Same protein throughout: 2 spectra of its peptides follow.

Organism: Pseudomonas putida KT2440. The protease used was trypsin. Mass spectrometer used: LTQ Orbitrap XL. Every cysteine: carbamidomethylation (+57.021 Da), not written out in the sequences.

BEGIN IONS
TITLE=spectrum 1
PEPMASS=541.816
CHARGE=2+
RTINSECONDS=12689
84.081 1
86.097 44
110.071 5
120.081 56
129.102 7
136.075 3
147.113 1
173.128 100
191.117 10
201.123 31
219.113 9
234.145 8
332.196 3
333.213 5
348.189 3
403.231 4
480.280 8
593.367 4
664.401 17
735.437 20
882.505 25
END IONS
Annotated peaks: imm K-NH3 (84.081), imm L/I (86.097), imm F (120.081), y1-H2O+ (129.102), y1+ (147.113), a2+ (173.128), FA-CO internal (191.117), b2+ (201.123), FA internal (219.113), y2+ (234.145), LFA internal (332.196), y3+ (333.213), b3+ (348.189), LFAA internal (403.231), y4+ (480.280), y5+ (593.367), y6+ (664.401), y7+ (735.437), y8+ (882.505)
Peptide matches: {"SLFAALFVSK": 0.99}

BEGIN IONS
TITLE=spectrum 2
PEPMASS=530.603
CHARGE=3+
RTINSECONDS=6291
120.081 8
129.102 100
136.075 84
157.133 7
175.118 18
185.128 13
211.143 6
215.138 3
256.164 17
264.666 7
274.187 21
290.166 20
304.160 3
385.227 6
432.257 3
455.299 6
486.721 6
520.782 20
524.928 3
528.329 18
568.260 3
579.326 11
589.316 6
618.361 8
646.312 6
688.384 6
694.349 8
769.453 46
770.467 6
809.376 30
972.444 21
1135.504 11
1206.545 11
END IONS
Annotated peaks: imm F (120.081), imm Y (136.075), AL-CO internal (157.133), y1+ (175.118), AL internal (185.128), AAL internal (256.164), y4++ (290.166), y2+ (304.160), y3+ (432.257), b5+ (455.299), y7++ (486.721), prec-NH3+++ (524.928), y8++ (568.260), y4+ (579.326), b6+ (618.361), y5+ (694.349), y6+ (809.376), y7+ (972.444), y8+ (1135.504), y9+ (1206.545)
Peptide matches: {"KAALAYYDDFKER": 0.99}

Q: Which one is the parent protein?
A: Uncharacterized protein (PP_5467, A0A140FW16).

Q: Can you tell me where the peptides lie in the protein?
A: KAALAYYDDFKER (35-47), SLFAALFVSK (386-395).

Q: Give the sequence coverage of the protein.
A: Residues covered: 23; residues in the protein: 402; coverage: 6%.